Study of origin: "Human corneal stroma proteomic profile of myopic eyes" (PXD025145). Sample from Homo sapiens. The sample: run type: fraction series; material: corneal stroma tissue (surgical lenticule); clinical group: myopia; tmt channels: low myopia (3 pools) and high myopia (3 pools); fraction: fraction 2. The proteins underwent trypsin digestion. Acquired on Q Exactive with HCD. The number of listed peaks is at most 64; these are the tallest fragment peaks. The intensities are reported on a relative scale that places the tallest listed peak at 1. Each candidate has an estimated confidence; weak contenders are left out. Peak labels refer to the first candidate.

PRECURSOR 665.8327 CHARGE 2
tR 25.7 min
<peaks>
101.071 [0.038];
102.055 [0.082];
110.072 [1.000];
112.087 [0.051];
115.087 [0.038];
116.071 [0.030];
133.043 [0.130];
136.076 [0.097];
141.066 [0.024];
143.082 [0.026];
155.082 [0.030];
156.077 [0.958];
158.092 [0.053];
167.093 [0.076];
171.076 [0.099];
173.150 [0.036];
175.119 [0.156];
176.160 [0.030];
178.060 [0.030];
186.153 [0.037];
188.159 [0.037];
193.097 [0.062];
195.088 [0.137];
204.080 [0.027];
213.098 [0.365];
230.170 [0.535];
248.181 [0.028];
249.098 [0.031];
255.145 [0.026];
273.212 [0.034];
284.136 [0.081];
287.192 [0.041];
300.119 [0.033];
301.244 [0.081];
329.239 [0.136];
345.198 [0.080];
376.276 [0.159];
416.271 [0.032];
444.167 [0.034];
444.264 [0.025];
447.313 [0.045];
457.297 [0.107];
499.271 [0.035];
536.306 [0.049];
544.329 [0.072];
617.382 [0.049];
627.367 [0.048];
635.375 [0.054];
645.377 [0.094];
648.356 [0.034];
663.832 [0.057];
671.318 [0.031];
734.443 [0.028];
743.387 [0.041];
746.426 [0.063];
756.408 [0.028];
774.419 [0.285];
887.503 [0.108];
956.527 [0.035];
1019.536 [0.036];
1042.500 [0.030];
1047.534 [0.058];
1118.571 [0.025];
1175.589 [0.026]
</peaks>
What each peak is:
Imm-Q: 101.071
Imm-E: 102.055
Imm-H: 110.072
Imm-C(cam): 133.043
y1: 156.077
y2-H2O: 195.088
y2: 213.098
intact tag: 230.170
y3: 284.136
a1: 301.244
b1: 329.239
y4: 444.167
b2: 457.297
b3: 544.329
a4: 617.382
b4-H2O: 627.367
b4: 645.377
a5: 746.426
b5-H2O: 756.408
b5: 774.419
b6: 887.503
a7: 1019.536
b7: 1047.534
b8: 1118.571
b9: 1175.589
Call: (+229.16)-VQSTELC(+57.02)AGH
Confidence: 0.99
Monoisotopic mass: 1329.6550 Da; Precursor mass error: -3.1 ppm; Matched intensity: 71%; From protein: Plasminogen (PLG, P00747); Position in protein: 739-748; Organism: Homo sapiens; Precursor neutral mass: 1329.651 Da; Order not shown by the fragments: none